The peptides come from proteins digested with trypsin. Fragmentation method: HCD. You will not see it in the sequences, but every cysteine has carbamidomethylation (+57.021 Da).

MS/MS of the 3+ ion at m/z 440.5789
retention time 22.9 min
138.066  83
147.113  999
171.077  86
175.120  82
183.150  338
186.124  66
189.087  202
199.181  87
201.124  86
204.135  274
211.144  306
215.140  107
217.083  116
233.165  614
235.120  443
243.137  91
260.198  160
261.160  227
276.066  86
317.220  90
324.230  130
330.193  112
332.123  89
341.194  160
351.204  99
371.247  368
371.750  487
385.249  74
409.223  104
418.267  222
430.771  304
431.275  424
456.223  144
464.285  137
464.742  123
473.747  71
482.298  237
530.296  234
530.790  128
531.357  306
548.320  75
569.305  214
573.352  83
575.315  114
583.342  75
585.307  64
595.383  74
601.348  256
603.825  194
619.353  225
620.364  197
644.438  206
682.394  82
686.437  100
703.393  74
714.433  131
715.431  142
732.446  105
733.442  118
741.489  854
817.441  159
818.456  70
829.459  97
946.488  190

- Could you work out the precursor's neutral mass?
  It comes to 1318.715 Da, via (m/z − 1.00728) × 3.

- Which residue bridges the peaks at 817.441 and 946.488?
  The match is glutamate (E): gap 129.047, residue mass 129.043.

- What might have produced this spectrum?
  1. IFLENKEEIGK	99%

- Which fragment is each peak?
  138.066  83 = ?
147.113  999 = y1
171.077  86 = ?
175.120  82 = ?
183.150  338 = ?
186.124  66 = y2-H2O
189.087  202 = ?
199.181  87 = ?
201.124  86 = ?
204.135  274 = y2
211.144  306 = ?
215.140  107 = ?
217.083  116 = ?
233.165  614 = a2
235.120  443 = ?
243.137  91 = ?
260.198  160 = ?
261.160  227 = b2
276.066  86 = ?
317.220  90 = y3
324.230  130 = ?
330.193  112 = ?
332.123  89 = ?
341.194  160 = ?
351.204  99 = ?
371.247  368 = ?
371.750  487 = ?
385.249  74 = ?
409.223  104 = y7++
418.267  222 = ?
430.771  304 = ?
431.275  424 = ?
456.223  144 = ?
464.285  137 = ?
464.742  123 = y8-H2O++
473.747  71 = y8++
482.298  237 = ?
530.296  234 = y9++
530.790  128 = ?
531.357  306 = ?
548.320  75 = ?
569.305  214 = ?
573.352  83 = ?
575.315  114 = ?
583.342  75 = ?
585.307  64 = ?
595.383  74 = ?
601.348  256 = ?
603.825  194 = y10++
619.353  225 = ?
620.364  197 = ?
644.438  206 = ?
682.394  82 = ?
686.437  100 = ?
703.393  74 = y6
714.433  131 = ?
715.431  142 = ?
732.446  105 = ?
733.442  118 = ?
741.489  854 = ?
817.441  159 = y7
818.456  70 = ?
829.459  97 = ?
946.488  190 = y8
Likely also present: HPIISALK (2+, m/z 439.78): 235.120 -> b2; 260.198 -> y2; 418.267 -> y4; 548.320 -> b5; 644.438 -> y6; 732.446 -> b7; 741.489 -> y7